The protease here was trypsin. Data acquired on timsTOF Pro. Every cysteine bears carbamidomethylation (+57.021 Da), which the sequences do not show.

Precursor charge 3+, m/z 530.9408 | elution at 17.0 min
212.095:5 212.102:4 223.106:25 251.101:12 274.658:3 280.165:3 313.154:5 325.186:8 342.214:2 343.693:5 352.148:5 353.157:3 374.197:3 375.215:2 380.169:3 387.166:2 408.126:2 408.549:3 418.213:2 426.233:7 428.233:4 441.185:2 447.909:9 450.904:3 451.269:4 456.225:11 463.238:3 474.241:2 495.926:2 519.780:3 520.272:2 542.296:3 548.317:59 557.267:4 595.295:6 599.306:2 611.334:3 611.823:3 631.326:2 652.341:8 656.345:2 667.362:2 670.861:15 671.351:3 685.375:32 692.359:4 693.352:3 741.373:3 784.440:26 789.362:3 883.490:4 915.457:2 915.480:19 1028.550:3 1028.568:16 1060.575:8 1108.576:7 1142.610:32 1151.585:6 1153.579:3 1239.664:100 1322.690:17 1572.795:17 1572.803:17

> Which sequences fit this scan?
SYTPNLMVHPYLR (99%)

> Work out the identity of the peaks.
451.269: y3, 548.317: y4, 685.375: y5, 784.440: y6, 915.480: y7, 1028.568: y8, 1142.610: y9, 1239.664: y10, 670.861: y11(2+), 251.101: b2, 352.148: b3, 611.823: y10-NH3(2+), 1322.690: y11-H2O, 789.362: b7-H2O, 223.106: a2, 212.102: PN internal, 325.186: PNL internal, 426.233: TPNL internal, 456.225: PNLM internal